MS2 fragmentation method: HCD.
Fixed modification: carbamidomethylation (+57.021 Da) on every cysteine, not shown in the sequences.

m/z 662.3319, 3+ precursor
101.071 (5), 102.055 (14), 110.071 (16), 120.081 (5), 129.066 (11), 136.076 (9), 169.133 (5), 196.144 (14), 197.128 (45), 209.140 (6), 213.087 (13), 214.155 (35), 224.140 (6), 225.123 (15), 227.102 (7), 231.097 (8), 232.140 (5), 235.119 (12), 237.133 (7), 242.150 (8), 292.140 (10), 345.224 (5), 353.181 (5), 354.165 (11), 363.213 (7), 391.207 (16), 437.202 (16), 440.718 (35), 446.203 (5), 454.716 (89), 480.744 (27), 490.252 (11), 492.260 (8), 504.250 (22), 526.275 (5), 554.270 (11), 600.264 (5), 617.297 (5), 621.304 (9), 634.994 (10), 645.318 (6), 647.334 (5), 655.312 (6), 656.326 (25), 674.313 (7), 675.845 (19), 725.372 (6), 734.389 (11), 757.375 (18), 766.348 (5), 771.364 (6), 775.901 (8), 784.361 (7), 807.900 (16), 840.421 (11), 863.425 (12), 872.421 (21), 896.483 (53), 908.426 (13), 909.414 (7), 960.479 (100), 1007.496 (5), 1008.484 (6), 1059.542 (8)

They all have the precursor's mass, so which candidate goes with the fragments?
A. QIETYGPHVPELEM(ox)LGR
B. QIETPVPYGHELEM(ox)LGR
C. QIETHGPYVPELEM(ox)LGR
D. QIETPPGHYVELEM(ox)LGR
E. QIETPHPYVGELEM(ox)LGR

A; QIETYGPHVPELEM(ox)LGR. Matched b and y fragment ions: 15 for A, 10 for B, 13 for C, 10 for D and 10 for E.

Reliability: very high
Ion assignments:
- 960.479: y8
- 454.716: b8-H2O^2
- 896.483: y8-CH4SO
- 197.128: int. VP
- 214.155: a2
- 480.744: y8^2
- 656.326: precursor-H2O^3
- 504.250: b9-H2O^2
- 872.421: y15^2
- 675.845: y12^2
- 757.375: y13^2
- 391.207: int. GPHV
- 110.071: imm H
- 807.900: y14^2
- 225.123: b2-NH3
- 102.055: imm E
- 213.087: int. ET-H2O
- 908.426: b8-H2O
- 235.119: int. PH
- 863.425: y7
- 840.421: y15-CH4SO^2
- 734.389: y6
- 354.165: b3-NH3
- 292.140: int. GPH
- 621.304: y5
- 136.076: imm Y
- 242.150: b2
- 1059.542: y9
- 492.260: y4
- 231.097: int. ET
- 775.901: y14-CH4SO^2
- 674.313: b6-H2O
- 909.414: b8-NH3
- 237.133: int. HV
- 227.102: int. PE
- 771.364: b7-H2O
- 224.140: b2-H2O
- 1008.484: b9-NH3
- 725.372: y13-CH4SO^2
- 209.140: int. HV-CO
- 232.140: y2
- 1007.496: b9-H2O
- 101.071: a1
- 647.334: y11^2
- 169.133: int. VP-CO
- 617.297: b5-H2O
- 345.224: y3
- 353.181: b3-H2O